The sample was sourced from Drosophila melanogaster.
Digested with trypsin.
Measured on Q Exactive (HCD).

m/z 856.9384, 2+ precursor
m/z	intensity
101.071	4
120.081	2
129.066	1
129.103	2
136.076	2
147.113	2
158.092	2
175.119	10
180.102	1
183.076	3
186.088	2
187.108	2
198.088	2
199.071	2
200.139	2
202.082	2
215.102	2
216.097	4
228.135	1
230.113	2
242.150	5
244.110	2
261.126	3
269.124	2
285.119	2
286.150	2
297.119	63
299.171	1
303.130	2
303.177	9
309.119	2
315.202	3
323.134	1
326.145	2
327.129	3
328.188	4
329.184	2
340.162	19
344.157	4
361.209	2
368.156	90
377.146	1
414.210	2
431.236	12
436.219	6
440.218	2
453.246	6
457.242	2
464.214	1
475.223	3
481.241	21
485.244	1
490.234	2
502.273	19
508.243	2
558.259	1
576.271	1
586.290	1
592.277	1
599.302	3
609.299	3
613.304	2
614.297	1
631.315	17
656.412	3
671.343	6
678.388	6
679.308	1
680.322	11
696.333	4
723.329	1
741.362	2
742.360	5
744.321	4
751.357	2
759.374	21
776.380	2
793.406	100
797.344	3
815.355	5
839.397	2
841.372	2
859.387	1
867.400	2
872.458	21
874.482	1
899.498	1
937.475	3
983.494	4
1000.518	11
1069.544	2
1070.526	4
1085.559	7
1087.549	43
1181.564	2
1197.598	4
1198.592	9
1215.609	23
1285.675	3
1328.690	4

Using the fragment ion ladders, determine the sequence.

With a charge of 2+, the precursor at m/z 856.9384 amounts to 1711.862 Da as a neutral molecule.

y series, C-terminal end first, starting from the mass of water plus a proton (19.018):
y1 175.119: +156.101 = R
y2 303.177: +128.058 = Q
y3 431.236: +128.059 = Q
y4 502.273: +71.037 = A
y5 631.315: +129.042 = E
y6 759.374: +128.059 = Q
y7 872.458: +113.084 = L/I
y8 1000.518: +128.060 = Q
y9 1087.549: +87.031 = S
y10 1215.609: +128.060 = Q
y11 1328.690: +113.081 = L/I
What remains between the final y ion and the whole peptide (MH+)? 384.18 = an unresolved gap

From these steps alone: {384.18}LQSQLQEAQQR. Each L may be isoleucine.

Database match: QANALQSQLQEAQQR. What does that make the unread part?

QANA weighs 384.176, for the gap of 384.18.
Total: 1711.860 Da calculated, 1711.862 Da from the precursor.

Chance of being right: 99%
Matched peaks: a1 at 101.071, y1-NH3 at 158.092, y1 at 175.119, b2-NH3 at 183.076, internal AN at 186.088, internal QS-H2O at 198.088, internal QS at 216.097, internal LQ at 242.150, a3 at 286.150, b3-NH3 at 297.119, internal NAL at 299.171, y2 at 303.177, internal QSQ-H2O at 326.145, internal LQS at 329.184, internal QSQ at 344.157, b4-NH3 at 368.156, y3-NH3 at 414.210, y3 at 431.236, internal LQSQ at 457.242, b5-NH3 at 481.241, y4-NH3 at 485.244, y4 at 502.273, y10-H2O++ at 599.302, b6-NH3 at 609.299, y5-H2O at 613.304, y5 at 631.315, b7-NH3 at 696.333, y6-H2O at 741.362, y6 at 759.374, y7 at 872.458, b9-NH3 at 937.475, y8-NH3 at 983.494, y8 at 1000.518, y9-H2O at 1069.544, y9-NH3 at 1070.526, y9 at 1087.549, y10-H2O at 1197.598, y10-NH3 at 1198.592, y10 at 1215.609, y11 at 1328.690